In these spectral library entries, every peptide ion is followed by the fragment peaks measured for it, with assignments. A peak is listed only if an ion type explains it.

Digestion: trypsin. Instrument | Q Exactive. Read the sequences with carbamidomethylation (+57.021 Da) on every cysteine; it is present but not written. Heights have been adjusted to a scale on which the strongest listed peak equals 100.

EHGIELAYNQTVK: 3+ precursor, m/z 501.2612
101.070  7 = imm(Q), 102.056  8 = a1, 110.072  13 = imm(H), 129.103  8 = y1-H2O, 130.087  9 = y1-NH3, 136.076  100 = imm(Y), 143.118  5 = internal GI-CO, 147.113  16 = y1, 171.113  5 = internal GI, 243.110  12 = internal NQ,
246.182  8 = y2, 249.098  17 = b2-H2O, 267.109  25 = b2, 278.115  7 = internal YN, 306.120  12 = b3-H2O, 308.171  5 = internal HGI, 324.130  28 = b3, 326.147  10 = internal NQT-H2O, 344.157  6 = internal NQT, 347.228  11 = y3,
406.170  4 = internal YNQ, 409.220  9 = a4, 419.204  11 = b4-H2O, 437.215  26 = b4, 457.277  5 = y4-H2O, 475.287  7 = y4, 548.247  23 = b5-H2O, 566.258  41 = b5, 572.302  9 = y5-NH3, 589.333  27 = y5,
679.342  24 = b6, 750.382  9 = b7, 752.396  32 = y6, 823.426  8 = y7
How sure: almost certain

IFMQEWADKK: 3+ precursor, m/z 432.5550
101.070  14 = imm(Q), 102.056  6 = imm(E), 120.082  100 = imm(F), 129.103  54 = y1-H2O, 147.113  23 = y1, 233.166  21 = a2, 257.198  3 = y2-H2O, 261.160  8 = b2, 275.208  28 = y2, 373.208  3 = y3-NH3,
389.150  5 = internal MQE, 390.235  7 = y3, 461.275  11 = y4, 758.389  2 = y6-H2O, 776.393  9 = y6, 887.430  9 = y7-NH3, 904.453  4 = y7
How sure: almost certain

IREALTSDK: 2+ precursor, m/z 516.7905
112.088  6 = imm(R-NH3), 129.103  100 = y1-H2O, 130.087  91 = y1-NH3, 147.113  76 = y1, 185.129  2 = internal AL, 244.130  10 = y2-H2O, 245.113  5 = y2-NH3, 253.166  37 = b2-NH3, 262.141  33 = y2, 270.193  9 = b2,
331.160  3 = y3-H2O, 349.173  22 = y3, 371.240  6 = a3, 382.209  13 = b3-NH3, 399.236  12 = b3, 442.277  6 = a4, 450.219  12 = y4, 453.246  12 = b4-NH3, 470.275  35 = b4, 555.363  36 = a5,
566.333  3 = b5-NH3, 583.358  47 = b5, 656.408  20 = a6, 666.393  22 = b6-H2O, 684.410  17 = b6, 743.441  27 = a7, 753.426  4 = b7-H2O, 763.382  3 = y7, 771.435  15 = b7, 868.447  6 = b8-H2O,
886.469  76 = b8
How sure: almost certain